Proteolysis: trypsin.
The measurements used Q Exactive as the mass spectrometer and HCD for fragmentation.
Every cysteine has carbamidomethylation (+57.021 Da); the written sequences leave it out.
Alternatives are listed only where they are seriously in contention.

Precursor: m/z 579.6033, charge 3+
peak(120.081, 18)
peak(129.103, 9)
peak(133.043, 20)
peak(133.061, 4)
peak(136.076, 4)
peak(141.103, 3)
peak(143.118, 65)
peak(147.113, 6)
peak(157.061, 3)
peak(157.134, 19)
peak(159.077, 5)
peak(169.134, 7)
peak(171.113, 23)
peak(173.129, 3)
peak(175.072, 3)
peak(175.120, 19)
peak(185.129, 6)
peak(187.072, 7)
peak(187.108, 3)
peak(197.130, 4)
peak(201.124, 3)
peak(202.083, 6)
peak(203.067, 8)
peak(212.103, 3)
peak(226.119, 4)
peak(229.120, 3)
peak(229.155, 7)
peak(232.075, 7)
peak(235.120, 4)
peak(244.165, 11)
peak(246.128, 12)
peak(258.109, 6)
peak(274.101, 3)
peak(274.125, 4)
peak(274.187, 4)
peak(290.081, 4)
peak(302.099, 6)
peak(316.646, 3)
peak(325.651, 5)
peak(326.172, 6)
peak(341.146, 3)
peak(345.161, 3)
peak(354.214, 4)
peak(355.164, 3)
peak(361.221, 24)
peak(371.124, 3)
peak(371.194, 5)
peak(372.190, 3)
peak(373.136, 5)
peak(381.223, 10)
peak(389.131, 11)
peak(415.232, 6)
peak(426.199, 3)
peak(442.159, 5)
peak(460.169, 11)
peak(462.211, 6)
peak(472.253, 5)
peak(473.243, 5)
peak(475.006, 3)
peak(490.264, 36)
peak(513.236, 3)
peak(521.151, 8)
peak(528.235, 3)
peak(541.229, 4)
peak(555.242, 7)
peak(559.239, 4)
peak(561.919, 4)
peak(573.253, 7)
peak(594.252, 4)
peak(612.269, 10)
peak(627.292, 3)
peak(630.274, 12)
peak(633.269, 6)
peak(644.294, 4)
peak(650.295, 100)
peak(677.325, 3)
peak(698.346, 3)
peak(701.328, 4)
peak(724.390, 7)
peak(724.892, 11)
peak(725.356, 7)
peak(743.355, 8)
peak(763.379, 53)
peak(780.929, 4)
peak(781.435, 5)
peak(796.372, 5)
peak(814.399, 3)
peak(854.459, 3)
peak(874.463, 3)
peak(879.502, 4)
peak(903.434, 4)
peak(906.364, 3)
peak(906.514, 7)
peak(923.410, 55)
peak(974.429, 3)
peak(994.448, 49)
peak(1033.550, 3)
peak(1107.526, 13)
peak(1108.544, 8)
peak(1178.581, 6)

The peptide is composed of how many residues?
A total of 16 residues.

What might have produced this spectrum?
GLSDADALACLCESVR 99%

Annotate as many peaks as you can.
133.043 [imm. C(cam)] | 143.118 [a2] | 157.134 [int. AL-CO] | 159.077 [int. DA-CO] | 171.113 [b2] | 173.129 [int. LS-CO] | 175.072 [int. SD-CO] | 175.120 [y1] | 185.129 [int. AL] | 187.072 [int. DA] | 187.108 [int. SV] | 201.124 [int. LS] | 203.067 [int. SD] | 232.075 [int. AC] | 246.128 [int. CL-CO] | 258.109 [int. ADA] | 274.125 [int. CL] | 274.187 [y2] | 290.081 [int. CE] | 302.099 [int. DAD] | 316.646 [y5-H2O 2+] | 325.651 [y5 2+] | 345.161 [int. LAC] | 355.164 [b4-H2O] | 361.221 [y3] | 371.194 [int. ADAL] | 373.136 [int. DADA] | 389.131 [int. SDAD] | 426.199 [b5-H2O] | 462.211 [y7 2+] | 472.253 [y4-H2O] | 490.264 [y4] | 541.229 [b6-H2O] | 559.239 [b6] | 612.269 [b7-H2O] | 630.274 [b7] | 633.269 [y5-NH3] | 650.295 [y5] | 725.356 [b8-H2O] | 743.355 [b8] | 763.379 [y6] | 814.399 [b9] | 923.410 [y7] | 974.429 [b10] | 994.448 [y8] | 1107.526 [y9]

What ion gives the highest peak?
mz=650.295; ion=y5; description=the last 5 residues (CESVR), charge 1+

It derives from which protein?
Bifunctional inhibitor/lipid-transfer protein/seed storage 2S albumin superfamily protein (At4g22505, F4JLV7, Arabidopsis thaliana), residues 487 to 502; number of other genes with the same peptide: 2.